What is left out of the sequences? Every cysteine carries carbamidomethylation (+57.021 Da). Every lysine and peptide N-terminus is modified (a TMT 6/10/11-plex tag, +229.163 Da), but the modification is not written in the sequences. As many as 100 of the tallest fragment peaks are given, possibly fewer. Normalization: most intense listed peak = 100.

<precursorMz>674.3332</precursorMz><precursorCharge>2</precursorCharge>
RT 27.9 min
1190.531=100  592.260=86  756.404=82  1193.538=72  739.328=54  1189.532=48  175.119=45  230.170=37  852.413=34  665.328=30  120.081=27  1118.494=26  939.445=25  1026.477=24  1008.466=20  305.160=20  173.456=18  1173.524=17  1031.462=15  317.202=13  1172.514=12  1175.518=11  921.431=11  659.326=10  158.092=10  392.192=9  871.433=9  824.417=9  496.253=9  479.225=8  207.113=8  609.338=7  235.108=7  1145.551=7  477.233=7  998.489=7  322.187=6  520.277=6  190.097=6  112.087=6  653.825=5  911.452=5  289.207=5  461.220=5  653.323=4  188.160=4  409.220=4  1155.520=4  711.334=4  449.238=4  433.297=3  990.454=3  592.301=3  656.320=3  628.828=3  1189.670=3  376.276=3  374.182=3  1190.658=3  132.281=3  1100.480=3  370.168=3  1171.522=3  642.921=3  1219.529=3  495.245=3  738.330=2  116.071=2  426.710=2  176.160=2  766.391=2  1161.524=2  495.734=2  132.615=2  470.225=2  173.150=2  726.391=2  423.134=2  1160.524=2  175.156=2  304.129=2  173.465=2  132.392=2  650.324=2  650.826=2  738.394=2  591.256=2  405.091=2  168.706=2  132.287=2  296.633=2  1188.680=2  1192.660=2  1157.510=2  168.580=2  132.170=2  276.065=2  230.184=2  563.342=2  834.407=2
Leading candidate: SCDFLSSFR (high, 99%)
Modifications: only the fixed ones
Precursor mass error: +2.0 ppm
Backbone bonds with an ion: 8 of 8
Source protein: Serpin B6 (SERPINB6, P35237)
Order not fixed by the main ion series: none
Labelled peaks: 175.119 -> y1 | 322.187 -> y2 | 409.220 -> y3 | 496.253 -> y4 | 609.338 -> y5 | 756.404 -> y6 | 871.433 -> y7 | 1031.462 -> y8 | 317.202 -> b1 | 477.233 -> b2 | 592.260 -> b3 | 739.328 -> b4 | 852.413 -> b5 | 939.445 -> b6 | 1026.477 -> b7 | 158.092 -> y1-NH3 | 305.160 -> y2-NH3 | 392.192 -> y3-NH3 | 479.225 -> y4-NH3 | 738.394 -> y6-H2O | 834.407 -> b5-H2O | 921.431 -> b6-H2O | 1008.466 -> b7-H2O | 289.207 -> a1 | 449.238 -> a2 | 711.334 -> a4 | 824.417 -> a5 | 911.452 -> a6 | 998.489 -> a7 | 665.328 -> parent-H2O++ | 207.113 -> int. SF-CO | 235.108 -> int. SF | 276.065 -> int. CD | 423.134 -> int. CDF | 112.087 -> R-NH3 immonium | 120.081 -> F immonium | 230.170 -> tag ion

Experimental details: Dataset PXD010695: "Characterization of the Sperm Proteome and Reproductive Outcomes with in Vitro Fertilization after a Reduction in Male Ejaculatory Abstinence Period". The sample was sourced from Homo sapiens. The sample: material: sperm from semen; clinical group: normal. The sample was digested using trypsin. Instrument = Orbitrap Fusion; fragmentation = HCD.